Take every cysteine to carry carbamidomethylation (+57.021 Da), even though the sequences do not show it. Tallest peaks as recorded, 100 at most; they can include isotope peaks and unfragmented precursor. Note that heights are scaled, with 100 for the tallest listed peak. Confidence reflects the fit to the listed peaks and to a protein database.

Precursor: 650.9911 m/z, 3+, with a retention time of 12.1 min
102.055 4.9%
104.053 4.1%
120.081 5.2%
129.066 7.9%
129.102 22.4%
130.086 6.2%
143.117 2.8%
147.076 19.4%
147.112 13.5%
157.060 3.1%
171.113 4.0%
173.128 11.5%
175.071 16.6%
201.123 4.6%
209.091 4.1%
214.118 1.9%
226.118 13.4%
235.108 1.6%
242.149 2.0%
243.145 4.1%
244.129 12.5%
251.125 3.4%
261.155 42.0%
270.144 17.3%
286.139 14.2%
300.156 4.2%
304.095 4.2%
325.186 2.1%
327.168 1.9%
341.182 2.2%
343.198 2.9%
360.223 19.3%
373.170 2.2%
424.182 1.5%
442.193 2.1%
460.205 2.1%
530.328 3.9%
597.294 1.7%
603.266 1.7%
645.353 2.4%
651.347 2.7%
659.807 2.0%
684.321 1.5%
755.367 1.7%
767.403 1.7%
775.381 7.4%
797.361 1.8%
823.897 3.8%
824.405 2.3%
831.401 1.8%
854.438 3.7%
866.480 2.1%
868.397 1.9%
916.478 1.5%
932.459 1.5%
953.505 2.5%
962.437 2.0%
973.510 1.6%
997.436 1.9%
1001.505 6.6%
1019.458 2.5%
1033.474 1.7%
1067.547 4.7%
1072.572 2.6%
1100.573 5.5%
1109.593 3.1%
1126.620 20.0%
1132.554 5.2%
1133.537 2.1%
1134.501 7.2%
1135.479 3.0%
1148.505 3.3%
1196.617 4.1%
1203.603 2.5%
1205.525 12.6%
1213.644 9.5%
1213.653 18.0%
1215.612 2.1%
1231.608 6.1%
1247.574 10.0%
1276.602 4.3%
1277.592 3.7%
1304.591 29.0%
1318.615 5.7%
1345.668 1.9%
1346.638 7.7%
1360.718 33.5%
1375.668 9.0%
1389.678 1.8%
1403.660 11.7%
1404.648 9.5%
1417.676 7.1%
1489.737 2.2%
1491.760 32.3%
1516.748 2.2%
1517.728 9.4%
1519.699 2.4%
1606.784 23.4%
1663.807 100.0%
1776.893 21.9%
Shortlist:
#1 SSLGDMFSPIRDDAVVNK, 99%
Modified residues: none
Molecular formula: C83H135N23O29S
Bond coverage: 14 of 17
Observed mass: 1949.951 Da
Peak identities: y1 (147.112), y2 (261.155), y3 (360.223), y5 (530.328), y6 (645.353), y8 (916.478), y10 (1126.620), y11 (1213.653), y12 (1360.718), y13 (1491.760), y14 (1606.784), y15 (1663.807), y16 (1776.893), y17(2+) (932.459), b2 (175.071), b5 (460.205), y1-18 (129.102), y1-17 (130.086), y2-18 (243.145), y2-17 (244.129), y3-17 (343.198), y10-17 (1109.593), y11-17 (1196.617), y15-17(2+) (823.897), b2-18 (157.060), b3-18 (270.144), b4-18 (327.168), b5-18 (442.193), a2 (147.076), internal LG-28 (143.117), internal LG (171.113), internal SL-28 (173.128), internal SL (201.123), internal VN (214.118), internal FS (235.108), internal LGD (286.139), internal GDM (304.095), internal SLGD (373.170), internal PIRDD (597.294), immonium M (104.053), immonium F (120.081), y15-17(2+)+i (824.405)

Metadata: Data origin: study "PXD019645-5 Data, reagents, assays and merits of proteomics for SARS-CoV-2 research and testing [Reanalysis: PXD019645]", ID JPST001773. Protein digestion was performed with trypsin. The instrument in this experiment was Orbitrap Fusion Lumos.